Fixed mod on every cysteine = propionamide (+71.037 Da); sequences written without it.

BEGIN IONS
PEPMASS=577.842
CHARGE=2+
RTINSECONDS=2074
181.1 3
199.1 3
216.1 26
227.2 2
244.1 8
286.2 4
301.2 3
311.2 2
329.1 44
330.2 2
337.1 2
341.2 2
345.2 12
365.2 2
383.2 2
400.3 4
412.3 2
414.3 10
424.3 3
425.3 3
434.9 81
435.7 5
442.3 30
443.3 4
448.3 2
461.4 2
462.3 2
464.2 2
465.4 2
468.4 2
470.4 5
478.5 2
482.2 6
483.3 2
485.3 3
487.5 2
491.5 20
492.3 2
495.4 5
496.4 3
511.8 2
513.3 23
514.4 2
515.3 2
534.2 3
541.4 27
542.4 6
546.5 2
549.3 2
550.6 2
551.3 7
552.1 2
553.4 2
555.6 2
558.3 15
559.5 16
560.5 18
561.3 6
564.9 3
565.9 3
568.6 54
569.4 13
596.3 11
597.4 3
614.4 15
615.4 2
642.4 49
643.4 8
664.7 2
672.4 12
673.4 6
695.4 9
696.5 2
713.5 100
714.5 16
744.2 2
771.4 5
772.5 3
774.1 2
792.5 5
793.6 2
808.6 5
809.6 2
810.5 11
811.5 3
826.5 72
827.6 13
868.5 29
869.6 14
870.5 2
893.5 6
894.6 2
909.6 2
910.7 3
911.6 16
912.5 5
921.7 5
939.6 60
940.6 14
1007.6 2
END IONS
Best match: SQLIATPVTPK (99%)
Modified residues: none; Molecular formula: C52H91N13O16; Matched intensity: 65%; Cleavages seen: 7 of 10
Peaks accounted for:
m/z 199.1: b2-NH3
m/z 216.1: b2
m/z 244.1: y2
m/z 301.2: a3
m/z 311.2: b3-H2O
m/z 329.1: b3
m/z 345.2: y3
m/z 414.3: a4
m/z 424.3: b4-H2O
m/z 425.3: b4-NH3
m/z 442.3: b4
m/z 443.3: b4 isotope
m/z 485.3: a5
m/z 513.3: b5
m/z 514.4: b5 isotope
m/z 541.4: y5
m/z 542.4: y5 isotope
m/z 568.6: prec-H2O^2
m/z 596.3: b6-H2O
m/z 614.4: b6
m/z 615.4: b6 isotope
m/z 642.4: y6
m/z 643.4: y6 isotope
m/z 695.4: y7-H2O
m/z 696.5: y7-H2O isotope
m/z 713.5: y7
m/z 714.5: y7 isotope
m/z 792.5: b8-H2O
m/z 810.5: b8
m/z 811.5: b8 isotope
m/z 826.5: y8
m/z 827.6: y8 isotope
m/z 893.5: b9-H2O
m/z 911.6: b9
m/z 912.5: b9 isotope
m/z 921.7: y9-H2O
m/z 939.6: y9
m/z 940.6: y9 isotope

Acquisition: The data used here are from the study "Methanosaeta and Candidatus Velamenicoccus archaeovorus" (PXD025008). Conditions of this sample: run type: fraction series; organism: Methanosaeta and Candidatus Velamenicoccus archaeovorus (enrichment culture); material: cells; medium: methanogenic medium with limonene as carbon source; extract: 10 000 S pellet (10kS cells); fraction: gel slice 02. Digestion of the proteins employed trypsin. Precursors were fragmented using CID; instrument: LTQ Orbitrap Velos. Fragment m/z values are accurate only to about 0.5.